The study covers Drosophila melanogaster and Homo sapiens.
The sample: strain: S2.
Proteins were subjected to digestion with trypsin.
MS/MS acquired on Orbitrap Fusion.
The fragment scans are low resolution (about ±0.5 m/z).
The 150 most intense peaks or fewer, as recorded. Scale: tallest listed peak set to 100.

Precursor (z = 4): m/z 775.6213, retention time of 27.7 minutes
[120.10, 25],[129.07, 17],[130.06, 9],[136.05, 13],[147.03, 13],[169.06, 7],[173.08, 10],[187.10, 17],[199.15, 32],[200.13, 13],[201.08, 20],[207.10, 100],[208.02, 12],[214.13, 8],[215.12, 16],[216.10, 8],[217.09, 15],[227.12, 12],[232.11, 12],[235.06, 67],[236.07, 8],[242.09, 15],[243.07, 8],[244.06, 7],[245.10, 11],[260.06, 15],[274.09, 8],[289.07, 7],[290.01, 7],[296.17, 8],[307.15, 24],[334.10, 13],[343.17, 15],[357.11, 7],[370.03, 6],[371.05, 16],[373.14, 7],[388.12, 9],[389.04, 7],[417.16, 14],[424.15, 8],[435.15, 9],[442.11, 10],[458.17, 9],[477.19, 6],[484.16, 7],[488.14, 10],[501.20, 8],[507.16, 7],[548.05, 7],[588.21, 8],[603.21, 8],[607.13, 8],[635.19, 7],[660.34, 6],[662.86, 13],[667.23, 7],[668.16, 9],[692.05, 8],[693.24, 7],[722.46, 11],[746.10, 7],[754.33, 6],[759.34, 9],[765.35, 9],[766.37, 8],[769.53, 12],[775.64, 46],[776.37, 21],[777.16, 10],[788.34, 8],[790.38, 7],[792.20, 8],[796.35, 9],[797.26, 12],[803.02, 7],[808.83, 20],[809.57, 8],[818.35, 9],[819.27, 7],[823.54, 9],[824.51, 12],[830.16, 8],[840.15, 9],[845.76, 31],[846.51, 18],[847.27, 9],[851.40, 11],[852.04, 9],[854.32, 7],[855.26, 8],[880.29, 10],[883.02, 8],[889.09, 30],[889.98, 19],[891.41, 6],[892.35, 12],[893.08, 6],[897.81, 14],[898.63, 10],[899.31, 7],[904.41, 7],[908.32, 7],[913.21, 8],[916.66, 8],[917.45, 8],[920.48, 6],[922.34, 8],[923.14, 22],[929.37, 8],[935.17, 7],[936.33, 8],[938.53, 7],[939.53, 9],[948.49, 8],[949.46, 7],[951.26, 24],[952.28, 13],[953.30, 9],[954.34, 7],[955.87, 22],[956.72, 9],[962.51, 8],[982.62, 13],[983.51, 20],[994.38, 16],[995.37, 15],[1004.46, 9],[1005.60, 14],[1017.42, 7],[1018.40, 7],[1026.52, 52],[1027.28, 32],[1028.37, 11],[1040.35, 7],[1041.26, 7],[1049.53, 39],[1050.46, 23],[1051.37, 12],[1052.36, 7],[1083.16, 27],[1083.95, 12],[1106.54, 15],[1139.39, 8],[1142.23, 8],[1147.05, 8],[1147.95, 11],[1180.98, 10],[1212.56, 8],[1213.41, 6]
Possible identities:
- SFVTLQMQISGLSDKEM[Oxidation]HDMLSQAVC[Carbamidomethyl]K, probability 55%
- SFVTLQMQISGLSDKEMHDM[Oxidation]LSQAVC[Carbamidomethyl]K, probability 40%
The fragments leave the site open.
Protein: Integrator complex subunit 3 (IntS3, Q7PLS8)
Position in protein: 34-60
Identified fragments (best match): 120.10 = immonium F; 129.07 = y1-H2O; 147.03 = y1; 207.10 = a2; 217.09 = b2-H2O; 235.06 = b2; 307.15 = y2; 334.10 = b3; 435.15 = b4; 477.19 = y4; 754.33 = b14^2; 790.38 = b7-NH3; 818.35 = b15^2; 883.02 = b16^2; 889.09 = y23^3 or y15-H2O^2; 897.81 = y15^2; 936.33 = y8; 1026.52 = y18^2; 1083.16 = y19^2; 1147.05 = y20^2; 1147.95 = b20^2; 1212.56 = y21^2